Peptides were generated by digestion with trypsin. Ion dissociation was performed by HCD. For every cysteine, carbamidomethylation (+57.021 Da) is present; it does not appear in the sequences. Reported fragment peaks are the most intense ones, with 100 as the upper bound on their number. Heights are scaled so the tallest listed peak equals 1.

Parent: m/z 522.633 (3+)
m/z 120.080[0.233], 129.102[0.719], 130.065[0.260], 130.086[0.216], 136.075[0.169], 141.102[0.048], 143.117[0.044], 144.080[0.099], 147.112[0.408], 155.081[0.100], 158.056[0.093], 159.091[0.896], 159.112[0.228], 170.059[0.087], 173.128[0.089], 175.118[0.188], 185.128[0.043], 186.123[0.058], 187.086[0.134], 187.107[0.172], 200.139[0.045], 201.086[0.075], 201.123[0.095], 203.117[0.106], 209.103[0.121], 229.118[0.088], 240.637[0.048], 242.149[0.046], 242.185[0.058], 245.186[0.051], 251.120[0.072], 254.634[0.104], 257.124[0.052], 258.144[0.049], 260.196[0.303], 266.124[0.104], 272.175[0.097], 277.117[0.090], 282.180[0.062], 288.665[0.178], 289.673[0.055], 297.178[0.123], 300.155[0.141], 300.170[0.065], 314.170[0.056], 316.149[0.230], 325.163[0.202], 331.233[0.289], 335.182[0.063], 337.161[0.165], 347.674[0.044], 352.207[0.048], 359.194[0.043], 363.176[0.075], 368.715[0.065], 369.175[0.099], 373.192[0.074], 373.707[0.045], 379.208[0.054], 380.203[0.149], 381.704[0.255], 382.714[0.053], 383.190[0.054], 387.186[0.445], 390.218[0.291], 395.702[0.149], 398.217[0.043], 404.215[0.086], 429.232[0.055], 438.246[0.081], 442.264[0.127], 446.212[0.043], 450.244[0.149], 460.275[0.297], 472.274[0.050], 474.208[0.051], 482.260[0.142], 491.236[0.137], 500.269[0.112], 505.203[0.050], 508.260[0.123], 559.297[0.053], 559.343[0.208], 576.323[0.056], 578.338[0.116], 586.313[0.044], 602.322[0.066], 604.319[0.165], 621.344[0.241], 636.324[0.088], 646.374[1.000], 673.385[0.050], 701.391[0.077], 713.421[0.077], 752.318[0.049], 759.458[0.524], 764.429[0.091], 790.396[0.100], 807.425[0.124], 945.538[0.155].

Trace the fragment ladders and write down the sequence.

Precursor m/z 522.633, charge 3+, neutral mass 1564.877 Da.

y ions: C-terminus first, starting mass water plus a proton (19.018):
y1 147.112: +128.094 = K
y2 260.196: +113.084 = L/I
y3 331.233: +71.037 = A
y4 460.275: +129.042 = E
y5 559.343: +99.068 = V
y6 646.374: +87.031 = S
y7 759.458: +113.084 = L/I
y8 945.538: +186.080 = W
Interval from the last y ion to the full peptide (MH+): 620.35 = a gap (residues unknown)

Beginning at a proton (1.007), read the b ions from the N-terminus:
b 380.203: +379.196 = a gap (residues unknown)
b 508.260: +128.057 = Q
b 621.344: +113.084 = L/I
b 807.425: +186.081 = W

Sequence with mass gaps: [379.196 Da]QLWLSVEALK. I and L are not distinguished.

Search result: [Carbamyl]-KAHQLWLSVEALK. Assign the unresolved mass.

[Carbamyl]-KAH accounts for the 379.196 gap (calc. 379.197).
Calculated mass 1564.873 Da; observed 1564.877 Da.

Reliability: secure
Assigned peaks: y1-H2O = 129.10, y1-NH3 = 130.09, y1 = 147.11, immonium W = 159.09, int. SV-CO = 159.11, int. LS-CO = 173.13, int. AL = 185.13, int. SV = 187.11, int. EA = 201.09, int. LS = 201.12, int. AH = 209.10, int. VE = 229.12, int. QL = 242.15, y2-H2O = 242.19, b4 2+ = 254.63, y2 = 260.20, int. HQ = 266.12, int. LW-CO = 272.18, int. VEA = 300.16, int. LW = 300.17, int. EAL = 314.17, int. SVE = 316.15, y3 = 331.23, int. AHQ = 337.16, a3 = 352.21, b3-NH3 = 363.18, int. HQL = 379.21, b3 = 380.20, int. SVEA = 387.19, b6-NH3 2+ = 395.70, b6 2+ = 404.22, int. LSVE = 429.23, y4-H2O = 442.26, int. AHQL = 450.24, y4 = 460.28, b4-NH3 = 491.24, b4 = 508.26, y5 = 559.34, b5-NH3 = 604.32, b5 = 621.34, y6 = 646.37, y7 = 759.46, b6-NH3 = 790.40, b6 = 807.43, y8 = 945.54